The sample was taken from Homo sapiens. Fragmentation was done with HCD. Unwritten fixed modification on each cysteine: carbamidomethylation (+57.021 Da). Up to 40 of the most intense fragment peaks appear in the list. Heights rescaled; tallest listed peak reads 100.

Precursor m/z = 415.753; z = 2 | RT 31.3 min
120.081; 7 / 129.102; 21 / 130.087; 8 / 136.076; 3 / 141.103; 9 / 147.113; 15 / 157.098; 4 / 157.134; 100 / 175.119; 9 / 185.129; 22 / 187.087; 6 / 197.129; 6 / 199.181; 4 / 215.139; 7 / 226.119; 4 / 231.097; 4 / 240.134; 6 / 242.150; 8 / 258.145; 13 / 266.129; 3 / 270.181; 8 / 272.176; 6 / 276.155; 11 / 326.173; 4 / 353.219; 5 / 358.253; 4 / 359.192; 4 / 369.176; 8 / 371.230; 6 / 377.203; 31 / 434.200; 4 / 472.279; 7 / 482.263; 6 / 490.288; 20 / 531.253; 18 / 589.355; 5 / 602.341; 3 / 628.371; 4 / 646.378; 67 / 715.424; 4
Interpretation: ALGVITEK (99%)
Theoretical neutral mass: 829.4909 Da | Share of listed intensity explained: 77% | Protein match: GTPase Era, mitochondrial (ERAL1, O75616) | Residues: 152-159 | Species: Homo sapiens | Measured neutral mass: 829.491 Da
Annotated peaks: y1 147.113, y2 276.155, y3 377.203, y4 490.288, y5 589.355, y6 646.378, b2 185.129, b3 242.150, y1-H2O 129.102, y1-NH3 130.087, y2-H2O 258.145, y3-H2O 359.192, y4-H2O 472.279, y6-H2O 628.371, y7-H2O++ 371.230, a2 157.134, internal-GV 157.098, internal-IT-H2O 197.129, internal-IT 215.139, internal-TE 231.097, internal-LGV 270.181